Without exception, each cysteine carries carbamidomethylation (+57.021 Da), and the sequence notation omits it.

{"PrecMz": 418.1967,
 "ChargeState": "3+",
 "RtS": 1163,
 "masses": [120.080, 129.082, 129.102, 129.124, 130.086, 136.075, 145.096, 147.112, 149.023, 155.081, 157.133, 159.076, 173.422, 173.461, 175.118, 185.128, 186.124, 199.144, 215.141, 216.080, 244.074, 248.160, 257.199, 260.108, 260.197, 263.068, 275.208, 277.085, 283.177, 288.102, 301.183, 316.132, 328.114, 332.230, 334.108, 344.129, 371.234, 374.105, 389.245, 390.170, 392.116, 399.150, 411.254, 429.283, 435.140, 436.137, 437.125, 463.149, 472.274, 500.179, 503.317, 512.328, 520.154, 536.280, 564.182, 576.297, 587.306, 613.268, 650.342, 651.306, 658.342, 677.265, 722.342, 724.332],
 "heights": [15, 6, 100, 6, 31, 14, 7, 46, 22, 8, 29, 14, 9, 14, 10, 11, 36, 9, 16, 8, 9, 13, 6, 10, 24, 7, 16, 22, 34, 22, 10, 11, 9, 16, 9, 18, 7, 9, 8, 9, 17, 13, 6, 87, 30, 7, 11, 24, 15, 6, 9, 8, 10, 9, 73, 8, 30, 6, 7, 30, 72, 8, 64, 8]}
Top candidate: (+42.01)-TCMELM(+15.99)PGKK - high
Modifications: acetylation on the N-terminus and oxidation on M6
Elemental formula: C51H89N13O17S3
Error: +1.7 ppm
Explained intensity: 38%
Bonds covered: 7 of 9
Species: Fusobacterium nucleatum
Neutral mass: 1251.568 Da
Labelled peaks:
m/z 129.102: y1-H2O
m/z 130.086: y1-NH3
m/z 147.112: y1
m/z 215.141: y4 2+
m/z 257.199: y2-H2O
m/z 275.208: y2
m/z 283.177: internal-PGK
m/z 332.230: y3
m/z 390.170: internal-ELM(+15.99)
m/z 429.283: y4
m/z 435.140: b3
m/z 564.182: b4
m/z 677.265: b5

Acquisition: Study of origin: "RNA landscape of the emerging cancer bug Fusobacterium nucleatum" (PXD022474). Source organism: Fusobacterium nucleatum subsp. nucleatum ATCC 23726. Experimental condition: strain: ATCC 23726. Cleaved with trypsin. How were the spectra acquired? On Orbitrap Fusion, using HCD.